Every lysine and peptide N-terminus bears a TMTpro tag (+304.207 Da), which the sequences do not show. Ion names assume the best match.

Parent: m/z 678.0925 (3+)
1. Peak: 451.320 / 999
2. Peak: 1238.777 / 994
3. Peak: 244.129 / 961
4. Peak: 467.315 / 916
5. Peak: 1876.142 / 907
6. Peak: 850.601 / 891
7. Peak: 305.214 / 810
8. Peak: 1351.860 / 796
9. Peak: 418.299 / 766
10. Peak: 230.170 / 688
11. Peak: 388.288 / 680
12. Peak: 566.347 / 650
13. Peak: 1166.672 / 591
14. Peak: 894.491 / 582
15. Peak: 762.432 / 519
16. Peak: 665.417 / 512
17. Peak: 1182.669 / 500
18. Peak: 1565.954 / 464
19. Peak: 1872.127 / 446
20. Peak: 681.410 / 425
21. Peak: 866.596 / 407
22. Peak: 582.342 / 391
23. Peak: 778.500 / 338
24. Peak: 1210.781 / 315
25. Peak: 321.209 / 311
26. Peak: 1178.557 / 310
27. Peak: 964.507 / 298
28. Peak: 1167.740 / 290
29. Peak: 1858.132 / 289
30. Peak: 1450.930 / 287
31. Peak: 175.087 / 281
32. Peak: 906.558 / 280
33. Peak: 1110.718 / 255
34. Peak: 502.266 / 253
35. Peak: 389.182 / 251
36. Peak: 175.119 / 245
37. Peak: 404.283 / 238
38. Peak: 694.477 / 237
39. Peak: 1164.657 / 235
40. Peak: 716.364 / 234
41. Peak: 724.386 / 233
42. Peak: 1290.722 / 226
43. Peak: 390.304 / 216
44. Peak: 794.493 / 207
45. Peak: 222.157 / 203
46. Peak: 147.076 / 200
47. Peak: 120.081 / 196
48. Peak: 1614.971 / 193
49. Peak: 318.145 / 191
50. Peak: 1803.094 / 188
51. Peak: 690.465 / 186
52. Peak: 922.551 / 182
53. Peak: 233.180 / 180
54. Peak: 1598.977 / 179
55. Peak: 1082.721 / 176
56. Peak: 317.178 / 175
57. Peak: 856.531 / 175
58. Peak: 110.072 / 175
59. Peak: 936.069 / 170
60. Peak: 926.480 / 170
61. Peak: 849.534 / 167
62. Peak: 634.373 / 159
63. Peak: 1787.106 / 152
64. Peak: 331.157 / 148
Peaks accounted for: -
Candidates, best first: unassigned
Precursor neutral mass: 2031.256 Da

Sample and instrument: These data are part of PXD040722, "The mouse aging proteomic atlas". The material is from Mus musculus. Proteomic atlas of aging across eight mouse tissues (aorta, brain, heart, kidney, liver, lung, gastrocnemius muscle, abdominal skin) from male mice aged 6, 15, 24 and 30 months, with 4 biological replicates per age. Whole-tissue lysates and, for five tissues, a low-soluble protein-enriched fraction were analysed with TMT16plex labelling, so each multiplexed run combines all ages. Sample details: strain: C57BL/6J; genotype: wild type; mixed in run: ages 6, 15, 24 and 30 months. Proteolytic enzyme: trypsin. Instrument for these spectra: Orbitrap Fusion Lumos.